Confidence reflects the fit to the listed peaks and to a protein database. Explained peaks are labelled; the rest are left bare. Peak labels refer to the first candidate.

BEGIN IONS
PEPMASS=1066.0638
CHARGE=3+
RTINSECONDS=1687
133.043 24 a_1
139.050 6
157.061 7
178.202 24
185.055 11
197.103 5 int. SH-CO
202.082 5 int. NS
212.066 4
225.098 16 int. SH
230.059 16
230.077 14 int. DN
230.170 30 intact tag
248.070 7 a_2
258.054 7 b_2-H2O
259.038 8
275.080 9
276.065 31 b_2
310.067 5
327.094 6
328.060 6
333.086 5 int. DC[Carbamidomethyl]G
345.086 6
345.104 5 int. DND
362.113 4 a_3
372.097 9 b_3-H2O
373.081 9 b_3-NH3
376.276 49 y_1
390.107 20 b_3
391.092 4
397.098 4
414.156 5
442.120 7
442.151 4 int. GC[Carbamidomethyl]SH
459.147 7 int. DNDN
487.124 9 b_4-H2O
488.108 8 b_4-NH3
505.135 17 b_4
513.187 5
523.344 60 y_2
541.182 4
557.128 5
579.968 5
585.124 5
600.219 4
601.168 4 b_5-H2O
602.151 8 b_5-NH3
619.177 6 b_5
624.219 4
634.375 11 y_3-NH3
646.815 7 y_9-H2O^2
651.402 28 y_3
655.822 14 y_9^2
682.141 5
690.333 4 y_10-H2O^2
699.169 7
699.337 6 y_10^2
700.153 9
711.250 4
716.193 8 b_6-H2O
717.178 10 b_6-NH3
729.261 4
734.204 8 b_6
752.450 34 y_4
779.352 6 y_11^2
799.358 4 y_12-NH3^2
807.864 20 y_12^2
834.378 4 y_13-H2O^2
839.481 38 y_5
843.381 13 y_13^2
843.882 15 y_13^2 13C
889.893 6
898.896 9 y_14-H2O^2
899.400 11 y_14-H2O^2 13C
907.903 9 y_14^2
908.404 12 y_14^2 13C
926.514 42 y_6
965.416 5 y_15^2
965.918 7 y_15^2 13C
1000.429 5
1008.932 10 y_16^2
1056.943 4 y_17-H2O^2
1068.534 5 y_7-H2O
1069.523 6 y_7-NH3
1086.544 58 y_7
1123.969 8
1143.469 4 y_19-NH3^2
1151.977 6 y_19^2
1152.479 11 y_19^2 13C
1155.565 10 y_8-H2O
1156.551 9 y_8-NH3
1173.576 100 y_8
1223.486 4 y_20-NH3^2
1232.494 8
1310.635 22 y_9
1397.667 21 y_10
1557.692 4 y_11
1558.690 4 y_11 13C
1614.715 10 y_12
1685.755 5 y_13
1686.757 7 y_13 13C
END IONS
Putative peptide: C[Carbamidomethyl]DNDNDC[Carbamidomethyl]GDNSDEAGC[Carbamidomethyl]SHSC[Carbamidomethyl]SSTQFK[TMT6plex] 99%
Mods: carbamidomethylation on C1, carbamidomethylation on C7, carbamidomethylation on C16, carbamidomethylation on C20 and a TMT 6/10/11-plex tag on K26
Elemental formula: C117[13C]4H183N38[15N]O55S4
Calculated mass: 3195.1709 Da
Mass error: -0.4 ppm
Matched intensity: 82%
Cleavages seen: 22 of 25
Source protein: Prolow-density lipoprotein receptor-related protein 1 (Lrp1, Q91ZX7)
Protein positions: 997-1022
Observed mass: 3195.170 Da
Residues the ladder does not order: C1-D2, G8-N10

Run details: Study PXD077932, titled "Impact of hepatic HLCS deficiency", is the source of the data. Biological source: Mus musculus. Protein cleavage by trypsin. Spectra from Orbitrap Fusion Lumos, fragmentation method HCD.